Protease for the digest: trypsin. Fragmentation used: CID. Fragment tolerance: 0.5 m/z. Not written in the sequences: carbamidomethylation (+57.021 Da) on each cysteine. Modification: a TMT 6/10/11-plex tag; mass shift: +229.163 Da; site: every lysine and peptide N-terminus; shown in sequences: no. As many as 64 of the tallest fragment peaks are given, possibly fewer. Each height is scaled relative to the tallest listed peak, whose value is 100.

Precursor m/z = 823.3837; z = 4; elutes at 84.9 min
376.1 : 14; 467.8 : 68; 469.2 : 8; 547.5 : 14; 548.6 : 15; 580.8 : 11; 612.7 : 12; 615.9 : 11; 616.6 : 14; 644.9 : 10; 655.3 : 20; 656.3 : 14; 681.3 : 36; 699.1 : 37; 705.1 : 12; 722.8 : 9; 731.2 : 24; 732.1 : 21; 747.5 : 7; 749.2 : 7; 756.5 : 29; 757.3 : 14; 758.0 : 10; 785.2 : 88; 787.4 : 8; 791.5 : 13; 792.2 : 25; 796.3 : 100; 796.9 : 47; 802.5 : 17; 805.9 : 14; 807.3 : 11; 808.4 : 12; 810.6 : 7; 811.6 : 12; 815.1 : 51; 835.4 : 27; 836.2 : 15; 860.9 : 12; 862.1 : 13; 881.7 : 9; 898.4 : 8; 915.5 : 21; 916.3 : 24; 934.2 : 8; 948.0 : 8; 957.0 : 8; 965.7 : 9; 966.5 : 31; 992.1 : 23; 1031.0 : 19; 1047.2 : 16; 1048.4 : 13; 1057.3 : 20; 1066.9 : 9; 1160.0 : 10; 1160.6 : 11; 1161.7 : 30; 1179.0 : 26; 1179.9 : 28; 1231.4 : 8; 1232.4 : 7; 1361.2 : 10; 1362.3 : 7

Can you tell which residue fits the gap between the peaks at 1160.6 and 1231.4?
The gap is 70.8, which matches alanine (A), residue mass 71.0.

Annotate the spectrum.
376.1 [y1 +K], 467.8 [y6++], 699.1 [y10++], 756.5 [y11++ +D], 785.2 [y12++ +G], 835.4 [y13++ +T], 787.4 [y19+++], 1160.6 [b8], 1231.4 [b9 +A], 811.6 [b12++ +ETC], 862.1 [b13++ +T], 948.0 [b15++ +GD], 1179.0 [b19++], 802.5 [b12-H2O++], 915.5 [y14++ or b6-NH3], 1232.4 [b9 isotope]

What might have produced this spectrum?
{"EAVNECDIAETCTGDSSQCPPNLHK": "99%"}